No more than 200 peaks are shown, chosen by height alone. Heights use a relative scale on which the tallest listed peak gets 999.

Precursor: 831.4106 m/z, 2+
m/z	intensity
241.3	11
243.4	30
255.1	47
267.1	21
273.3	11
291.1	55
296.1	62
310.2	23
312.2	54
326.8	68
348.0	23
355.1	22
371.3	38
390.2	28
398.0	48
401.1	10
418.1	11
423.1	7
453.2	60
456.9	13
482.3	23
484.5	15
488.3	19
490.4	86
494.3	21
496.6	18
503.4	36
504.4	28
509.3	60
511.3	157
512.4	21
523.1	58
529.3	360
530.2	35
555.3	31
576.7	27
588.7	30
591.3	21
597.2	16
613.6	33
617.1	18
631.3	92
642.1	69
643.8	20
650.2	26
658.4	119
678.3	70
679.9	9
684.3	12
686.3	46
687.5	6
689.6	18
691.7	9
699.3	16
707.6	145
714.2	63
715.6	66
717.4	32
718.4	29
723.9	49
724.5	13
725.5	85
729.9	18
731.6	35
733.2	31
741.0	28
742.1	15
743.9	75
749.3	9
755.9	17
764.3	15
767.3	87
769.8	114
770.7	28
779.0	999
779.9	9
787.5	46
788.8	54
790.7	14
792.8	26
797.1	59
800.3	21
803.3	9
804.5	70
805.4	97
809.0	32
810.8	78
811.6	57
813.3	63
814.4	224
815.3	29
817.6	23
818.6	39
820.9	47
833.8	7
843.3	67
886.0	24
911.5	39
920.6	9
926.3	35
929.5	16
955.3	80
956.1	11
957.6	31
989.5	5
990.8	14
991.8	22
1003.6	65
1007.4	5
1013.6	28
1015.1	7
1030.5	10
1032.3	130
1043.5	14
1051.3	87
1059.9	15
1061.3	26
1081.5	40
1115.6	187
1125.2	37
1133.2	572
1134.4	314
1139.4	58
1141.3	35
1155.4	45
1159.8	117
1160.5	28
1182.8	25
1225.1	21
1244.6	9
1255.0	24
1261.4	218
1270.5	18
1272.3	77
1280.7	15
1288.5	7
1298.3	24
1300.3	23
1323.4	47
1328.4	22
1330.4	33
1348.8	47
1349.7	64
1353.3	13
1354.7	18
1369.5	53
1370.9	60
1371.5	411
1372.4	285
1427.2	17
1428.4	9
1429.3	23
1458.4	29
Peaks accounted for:
1133.2	y12
1371.5	b13
529.3	b5
1372.4	b13+i
1261.4	y13
511.3	b5-H2O
955.3	b9
296.1	b3-H2O
291.1	y4
1141.3	b11-H2O
530.2	b5+i
390.2	y5
650.2	y7
512.4	b5-H2O+i
956.1	b9+i
Shortlist:
  ELASQPDVDGFLVGGAS: firm, 99%
Elemental formula: C72H112N18O27 | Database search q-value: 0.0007 | From protein: Triosephosphate isomerase (TPI1, P60174) | Residues: 220-236 | Peptide ends: one end was not made by the enzyme | Residues the ladder does not order: E1-S4, P6-D9, F11-L12, G14-S17

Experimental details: The sample derives from Homo sapiens. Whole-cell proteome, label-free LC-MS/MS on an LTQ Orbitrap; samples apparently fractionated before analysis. Sample details: strain: RERF-LC-KJ; material: cells; health: lung adenocarcinoma. Digestion protease: trypsin. Measured on LTQ Orbitrap (CID). Fragment tolerance: 0.5 m/z.